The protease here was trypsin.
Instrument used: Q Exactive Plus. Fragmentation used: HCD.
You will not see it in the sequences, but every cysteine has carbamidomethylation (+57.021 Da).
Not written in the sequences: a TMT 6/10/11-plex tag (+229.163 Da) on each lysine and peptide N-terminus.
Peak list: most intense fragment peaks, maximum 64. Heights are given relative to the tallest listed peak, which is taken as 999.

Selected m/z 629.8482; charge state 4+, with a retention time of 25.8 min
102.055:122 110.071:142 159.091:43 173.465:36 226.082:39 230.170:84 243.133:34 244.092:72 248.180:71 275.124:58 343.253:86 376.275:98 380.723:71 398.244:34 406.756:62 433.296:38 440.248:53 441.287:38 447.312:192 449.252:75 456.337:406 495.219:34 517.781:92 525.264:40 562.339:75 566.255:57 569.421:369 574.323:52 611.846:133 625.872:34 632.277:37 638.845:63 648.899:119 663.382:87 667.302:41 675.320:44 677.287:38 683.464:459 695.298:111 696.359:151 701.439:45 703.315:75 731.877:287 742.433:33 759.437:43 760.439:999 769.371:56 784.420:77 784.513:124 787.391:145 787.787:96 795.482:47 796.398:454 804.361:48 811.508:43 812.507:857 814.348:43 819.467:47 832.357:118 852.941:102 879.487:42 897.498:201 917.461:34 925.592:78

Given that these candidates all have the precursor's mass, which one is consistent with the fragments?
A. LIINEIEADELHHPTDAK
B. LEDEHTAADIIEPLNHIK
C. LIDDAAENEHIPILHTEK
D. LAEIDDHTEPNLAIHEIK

Option A. b and y ions matched: 22 for A, 3 for B, 3 for C and 2 for D.

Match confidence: 0.99
Assignments: 102.055 E immonium; 110.071 H immonium; 226.082 internal-NE-H2O; 230.170 cleaved tag; 243.133 internal-EI; 244.092 internal-NE; 275.124 internal-HH; 343.253 b1; 376.275 y1; 380.723 y5++; 440.248 y6-H2O++; 447.312 y2; 449.252 y6++; 456.337 b2; 495.219 internal-DELH; 517.781 y7++; 562.339 y3; 569.421 b3; 574.323 y8++; 638.845 y9++; 663.382 y4; 683.464 b4; 696.359 y10++; 731.877 y11++; 742.433 y5-H2O; 760.439 y5; 784.513 a5; 787.391 y12-H2O++; 795.482 b5-NH3; 796.398 y12++; 812.507 b5; 852.941 y13++; 879.487 y6-H2O; 897.498 y6; 917.461 y14++; 925.592 b6